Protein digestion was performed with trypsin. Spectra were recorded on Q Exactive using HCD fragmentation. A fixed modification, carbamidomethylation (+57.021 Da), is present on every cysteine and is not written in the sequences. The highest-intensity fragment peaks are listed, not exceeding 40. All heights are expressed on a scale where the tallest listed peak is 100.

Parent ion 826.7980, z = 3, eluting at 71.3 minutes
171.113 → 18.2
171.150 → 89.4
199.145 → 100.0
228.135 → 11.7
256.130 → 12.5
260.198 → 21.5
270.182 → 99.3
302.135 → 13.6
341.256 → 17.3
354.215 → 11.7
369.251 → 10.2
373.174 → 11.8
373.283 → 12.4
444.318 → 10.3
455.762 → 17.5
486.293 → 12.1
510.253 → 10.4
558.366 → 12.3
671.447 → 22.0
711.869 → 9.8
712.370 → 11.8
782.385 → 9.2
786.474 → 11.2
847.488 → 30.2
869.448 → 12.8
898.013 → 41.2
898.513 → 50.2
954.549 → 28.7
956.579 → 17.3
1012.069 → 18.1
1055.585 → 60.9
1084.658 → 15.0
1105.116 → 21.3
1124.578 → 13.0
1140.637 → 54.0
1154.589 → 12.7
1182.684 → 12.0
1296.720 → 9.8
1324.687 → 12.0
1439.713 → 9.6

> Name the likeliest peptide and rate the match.
VVAVSDITGAIRNPEGIDINALIK [0.90]

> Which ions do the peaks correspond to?
171.113 (internal VA) | 171.150 (a2) | 199.145 (b2) | 228.135 (internal IN) | 260.198 (y2) | 270.182 (b3) | 302.135 (internal VSD) | 341.256 (a4) | 369.251 (b4) | 373.174 (internal AVSD) | 373.283 (y3) | 444.318 (y4) | 558.366 (y5) | 671.447 (y6) | 786.474 (y7) | 847.488 (y16^2) | 898.013 (y17^2) | 898.513 (y17^2 isotope) | 954.549 (y18^2) | 956.579 (y9) | 1012.069 (y19^2) | 1055.585 (y20^2) | 1105.116 (y21^2) | 1140.637 (y22^2) | 1182.684 (b12) | 1296.720 (b13)

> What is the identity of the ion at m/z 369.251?
The peak at m/z 369.251 belongs to b4, i.e. the first 4 residues (VVAV), charge 1+.

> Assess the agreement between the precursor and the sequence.
theoretical_mz=826.8024; error=-5.3 ppm.

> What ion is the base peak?
That's b2 at m/z 199.145, in other words the first 2 residues (VV), charge 1+.